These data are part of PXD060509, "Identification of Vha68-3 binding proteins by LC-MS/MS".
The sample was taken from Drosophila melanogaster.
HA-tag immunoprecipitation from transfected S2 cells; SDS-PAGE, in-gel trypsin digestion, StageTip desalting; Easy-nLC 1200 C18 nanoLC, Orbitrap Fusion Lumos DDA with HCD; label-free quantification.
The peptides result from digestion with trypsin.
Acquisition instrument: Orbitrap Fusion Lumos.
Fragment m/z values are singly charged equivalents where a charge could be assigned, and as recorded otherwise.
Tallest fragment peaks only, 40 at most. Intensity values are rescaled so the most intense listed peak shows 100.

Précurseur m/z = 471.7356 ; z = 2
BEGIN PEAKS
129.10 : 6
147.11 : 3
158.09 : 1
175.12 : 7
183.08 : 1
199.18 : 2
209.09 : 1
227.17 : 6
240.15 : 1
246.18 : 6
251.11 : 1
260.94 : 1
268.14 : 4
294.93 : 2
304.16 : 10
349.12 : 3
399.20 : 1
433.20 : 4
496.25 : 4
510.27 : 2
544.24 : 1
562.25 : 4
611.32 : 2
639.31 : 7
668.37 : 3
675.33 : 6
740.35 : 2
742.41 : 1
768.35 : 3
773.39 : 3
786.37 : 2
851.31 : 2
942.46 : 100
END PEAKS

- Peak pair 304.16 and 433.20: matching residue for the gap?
  Spacing 129.04 -> glutamate (E), residue mass 129.04.

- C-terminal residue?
  Arginine (R).

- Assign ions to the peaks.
  175.12  y1 +R
304.16  y2 +E
433.20  y3 +E
562.25  y4 +E
675.33  y5 +I
268.14  b2 +(pyro)-QR
510.27  b4 +IE
639.31  b5 +E
768.35  b6 +E
158.09  y1-NH3
544.24  y4-H2O
251.11  b2-NH3
240.15  a2
611.32  a5
740.35  a6
942.46  precursor

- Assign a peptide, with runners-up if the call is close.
  (pyro)-QRIEEER
Posterior probability: 0.99
Other contenders: none in contention

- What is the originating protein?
  RE24907p (Saf-B, Q8IGV1), residues 606 to 612; number of other genes with the same peptide: 1.

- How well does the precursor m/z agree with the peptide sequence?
  Against the calculated m/z of 471.7356, the error is 0.0 ppm.

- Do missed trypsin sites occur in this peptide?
  Count: 1. Location: after R2.